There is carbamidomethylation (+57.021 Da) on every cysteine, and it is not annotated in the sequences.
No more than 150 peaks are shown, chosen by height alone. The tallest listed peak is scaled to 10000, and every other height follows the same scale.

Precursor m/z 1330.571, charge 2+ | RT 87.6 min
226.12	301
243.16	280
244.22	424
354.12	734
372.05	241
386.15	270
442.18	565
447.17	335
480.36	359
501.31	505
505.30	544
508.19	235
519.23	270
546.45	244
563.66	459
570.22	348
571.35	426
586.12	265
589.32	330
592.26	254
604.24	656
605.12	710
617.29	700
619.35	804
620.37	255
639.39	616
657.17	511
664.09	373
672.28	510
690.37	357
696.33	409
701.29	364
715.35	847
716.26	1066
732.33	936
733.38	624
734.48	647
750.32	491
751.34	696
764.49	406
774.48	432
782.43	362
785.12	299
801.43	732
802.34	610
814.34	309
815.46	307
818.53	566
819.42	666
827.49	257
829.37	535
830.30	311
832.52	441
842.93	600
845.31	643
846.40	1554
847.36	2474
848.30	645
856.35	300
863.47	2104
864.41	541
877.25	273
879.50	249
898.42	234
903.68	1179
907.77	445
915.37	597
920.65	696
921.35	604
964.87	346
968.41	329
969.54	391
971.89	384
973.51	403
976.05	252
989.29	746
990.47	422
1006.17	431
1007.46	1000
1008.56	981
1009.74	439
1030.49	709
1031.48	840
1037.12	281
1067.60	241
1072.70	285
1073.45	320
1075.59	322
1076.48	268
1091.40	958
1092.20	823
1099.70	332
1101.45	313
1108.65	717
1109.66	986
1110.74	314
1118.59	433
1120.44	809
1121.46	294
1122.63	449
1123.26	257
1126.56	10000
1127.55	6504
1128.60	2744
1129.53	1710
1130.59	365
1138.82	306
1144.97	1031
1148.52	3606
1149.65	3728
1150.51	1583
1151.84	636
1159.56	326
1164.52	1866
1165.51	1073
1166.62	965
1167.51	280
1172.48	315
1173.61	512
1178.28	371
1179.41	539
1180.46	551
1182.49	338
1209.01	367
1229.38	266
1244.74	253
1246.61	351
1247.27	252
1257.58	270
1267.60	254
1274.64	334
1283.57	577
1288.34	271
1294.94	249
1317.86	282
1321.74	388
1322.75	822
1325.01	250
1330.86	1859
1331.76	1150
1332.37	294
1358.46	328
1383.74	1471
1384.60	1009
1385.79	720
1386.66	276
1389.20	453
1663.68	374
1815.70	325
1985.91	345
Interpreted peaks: 442.18: b5-NH3 | 501.31: y4 | 570.22: b6-H2O | 571.35: b6-NH3 | 715.35: y6 or b8-NH3 | 732.33: b8 | 814.34: y7 | 819.42: a9 | 829.37: b9-H2O | 847.36: b9 | 848.30: b9 M+1 | 915.37: y8 | 1030.49: y9 | 1144.97: y21^2+ | 1172.48: b12 | 1244.74: y11 | 1283.57: b13-H2O | 1985.91: y18
First choice: ENGASESGDPLDEDDVDTVVDEQPK (90%)
PTMs: none
Calculated monoisotopic mass: 2659.1257 Da
Explained intensity: 11%
Cleavages seen: 10 of 24
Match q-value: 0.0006
From protein: Isoform 3 of Ligand-dependent corepressor (LCOR, Q96JN0-3)
Organism: Homo sapiens
Precursor neutral mass: 2659.127 Da
Stretches of unproven order: E1-A4, S5-S7, P10-D12, E13-D14, D15-V16, V19-D21, E22-K25

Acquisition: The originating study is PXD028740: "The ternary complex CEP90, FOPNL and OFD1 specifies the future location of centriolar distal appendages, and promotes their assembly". Taxonomy: Homo sapiens. Experimental condition: strain: HEK293 Flp-In T-REx; material: centrosome-nucleus complexes; extract: streptavidin pull-down (BioID). The protease used was trypsin. MS/MS on Orbitrap Fusion, fragmentation by CID. Fragment m/z values are accurate only to about 0.5.